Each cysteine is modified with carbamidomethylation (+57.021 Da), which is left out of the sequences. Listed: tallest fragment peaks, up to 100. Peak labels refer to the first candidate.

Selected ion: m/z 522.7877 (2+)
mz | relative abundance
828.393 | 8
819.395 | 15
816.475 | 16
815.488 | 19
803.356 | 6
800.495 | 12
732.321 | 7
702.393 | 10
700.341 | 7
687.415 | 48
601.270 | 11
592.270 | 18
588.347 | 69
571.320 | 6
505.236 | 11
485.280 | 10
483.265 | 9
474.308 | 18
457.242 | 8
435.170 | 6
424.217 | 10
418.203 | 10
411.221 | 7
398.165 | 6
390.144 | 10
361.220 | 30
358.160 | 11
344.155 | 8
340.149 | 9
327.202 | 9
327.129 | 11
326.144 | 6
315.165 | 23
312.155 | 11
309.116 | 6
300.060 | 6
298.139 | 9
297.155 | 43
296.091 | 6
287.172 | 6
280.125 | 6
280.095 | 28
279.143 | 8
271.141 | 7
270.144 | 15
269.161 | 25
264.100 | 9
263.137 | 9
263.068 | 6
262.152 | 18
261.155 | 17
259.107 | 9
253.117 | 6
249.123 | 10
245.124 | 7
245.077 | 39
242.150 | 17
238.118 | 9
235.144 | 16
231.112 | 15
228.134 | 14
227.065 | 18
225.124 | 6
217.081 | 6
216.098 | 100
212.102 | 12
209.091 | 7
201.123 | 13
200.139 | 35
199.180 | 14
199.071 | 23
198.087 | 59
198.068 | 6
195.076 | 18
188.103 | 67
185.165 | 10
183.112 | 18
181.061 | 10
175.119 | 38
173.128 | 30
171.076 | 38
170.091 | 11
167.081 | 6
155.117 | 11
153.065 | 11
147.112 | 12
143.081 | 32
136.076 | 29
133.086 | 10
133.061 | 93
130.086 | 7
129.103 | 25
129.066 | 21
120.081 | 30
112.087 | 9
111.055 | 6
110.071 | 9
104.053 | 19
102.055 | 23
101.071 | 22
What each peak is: 175.119 y1+ +R | 262.152 y2+ +S | 361.220 y3+ +V | 474.308 y4+ +I | 588.347 y5+ +N | 687.415 y6+ +V | 800.495 y7+ +I | 245.077 b2+ +ED | 358.160 b3+ +I | 245.124 y2-NH3+ | 571.320 y5-NH3+ | 227.065 b2-H2O+ | 340.149 b3-H2O+ | 102.055 a1+ | 217.081 a2+ | 112.087 Imm-R-NH3
Possible identities:
#1 EDIVNIVSR	0.99
Modified residues: none; Share of listed intensity explained: 20%; Backbone bonds with an ion: 7 of 8; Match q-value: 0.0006; Order not shown by the fragments: E1-D2

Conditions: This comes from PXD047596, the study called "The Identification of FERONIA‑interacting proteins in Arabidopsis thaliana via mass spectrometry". Organism: Arabidopsis thaliana. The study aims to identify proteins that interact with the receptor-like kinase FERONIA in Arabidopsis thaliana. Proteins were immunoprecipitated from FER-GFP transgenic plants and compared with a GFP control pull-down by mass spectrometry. Protein digestion was performed with trypsin. For these measurements the instrument was Q Exactive HF-X and fragmentation was done by HCD.